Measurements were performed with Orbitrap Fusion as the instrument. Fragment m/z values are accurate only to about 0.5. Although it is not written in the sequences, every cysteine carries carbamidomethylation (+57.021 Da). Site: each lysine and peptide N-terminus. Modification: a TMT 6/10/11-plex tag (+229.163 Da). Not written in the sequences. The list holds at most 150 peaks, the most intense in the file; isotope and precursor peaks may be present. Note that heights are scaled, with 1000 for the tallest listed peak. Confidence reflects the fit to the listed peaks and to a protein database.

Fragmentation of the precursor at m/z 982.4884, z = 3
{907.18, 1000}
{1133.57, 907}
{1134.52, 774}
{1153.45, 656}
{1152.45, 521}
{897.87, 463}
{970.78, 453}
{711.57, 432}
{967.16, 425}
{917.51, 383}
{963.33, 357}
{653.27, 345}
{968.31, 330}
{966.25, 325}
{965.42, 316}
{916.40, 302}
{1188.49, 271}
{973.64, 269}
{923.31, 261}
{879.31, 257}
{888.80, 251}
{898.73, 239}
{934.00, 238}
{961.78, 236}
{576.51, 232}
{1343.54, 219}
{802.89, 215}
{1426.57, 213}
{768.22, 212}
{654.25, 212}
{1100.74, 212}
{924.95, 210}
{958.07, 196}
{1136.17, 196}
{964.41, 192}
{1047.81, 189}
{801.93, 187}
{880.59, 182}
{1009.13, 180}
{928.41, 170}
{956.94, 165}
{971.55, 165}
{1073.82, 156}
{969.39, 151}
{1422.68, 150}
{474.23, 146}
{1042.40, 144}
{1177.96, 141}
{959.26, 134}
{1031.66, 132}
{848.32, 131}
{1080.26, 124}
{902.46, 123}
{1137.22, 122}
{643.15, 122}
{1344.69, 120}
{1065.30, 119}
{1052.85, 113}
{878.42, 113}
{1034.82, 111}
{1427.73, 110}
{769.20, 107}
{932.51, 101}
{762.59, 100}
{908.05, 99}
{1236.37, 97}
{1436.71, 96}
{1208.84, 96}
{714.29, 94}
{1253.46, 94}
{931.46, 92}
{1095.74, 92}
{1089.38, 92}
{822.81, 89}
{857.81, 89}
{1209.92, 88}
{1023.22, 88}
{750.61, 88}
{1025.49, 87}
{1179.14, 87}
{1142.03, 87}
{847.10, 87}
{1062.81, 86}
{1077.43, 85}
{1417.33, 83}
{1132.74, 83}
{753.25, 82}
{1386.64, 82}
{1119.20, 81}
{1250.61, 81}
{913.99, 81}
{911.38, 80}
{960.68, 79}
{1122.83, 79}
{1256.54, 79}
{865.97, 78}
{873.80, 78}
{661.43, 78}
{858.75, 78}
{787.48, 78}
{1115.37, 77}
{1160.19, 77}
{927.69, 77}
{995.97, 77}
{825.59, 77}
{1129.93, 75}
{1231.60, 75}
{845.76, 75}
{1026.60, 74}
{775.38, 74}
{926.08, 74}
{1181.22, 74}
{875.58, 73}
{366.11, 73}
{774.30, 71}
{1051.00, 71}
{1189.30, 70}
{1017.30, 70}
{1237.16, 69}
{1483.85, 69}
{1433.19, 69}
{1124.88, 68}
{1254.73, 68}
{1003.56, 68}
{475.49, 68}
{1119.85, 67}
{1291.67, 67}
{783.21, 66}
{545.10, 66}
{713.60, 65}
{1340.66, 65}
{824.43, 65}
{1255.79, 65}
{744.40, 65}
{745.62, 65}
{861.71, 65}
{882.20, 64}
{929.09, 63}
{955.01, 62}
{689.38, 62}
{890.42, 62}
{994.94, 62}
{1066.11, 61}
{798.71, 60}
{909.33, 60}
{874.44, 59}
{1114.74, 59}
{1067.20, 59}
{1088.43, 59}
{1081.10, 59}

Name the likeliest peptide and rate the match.
DEPPPLSPAPLT[Phospho]PATPSSLDPFFSR
Estimated confidence: fairly high

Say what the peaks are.
653.27: y5; 768.22: y6; 1152.45: y10; 1253.46: y11; 711.57: y13(2+); 801.93: y14(2+); 907.18: y16(2+); 1188.49: y22(2+); 474.23: b2; 878.42: b6; 965.42: b7; 1133.57: b9; 847.10: b14(2+); 897.87: b15(2+); 1089.38: b19(2+); 1386.64: b24(2+); 762.59: b13-H3PO4(2+) or b12(2+); 769.20: y6 13C; 1134.52: b9 13C

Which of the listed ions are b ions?
b2, b6, b7, b9, b14, b15, b19 and b24.

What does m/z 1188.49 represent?
The annotation at m/z 1188.49 is y22(2+), which stands for the last 22 residues (PPLSPAPLTPATPSSLDPFFSR), charge 2+.

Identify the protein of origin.
E3 ubiquitin-protein ligase HUWE1 (HUWE1, Q7Z6Z7), residues 3913 to 3937.

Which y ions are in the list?
y5, y6, y10, y11, y13, y14, y16 and y22.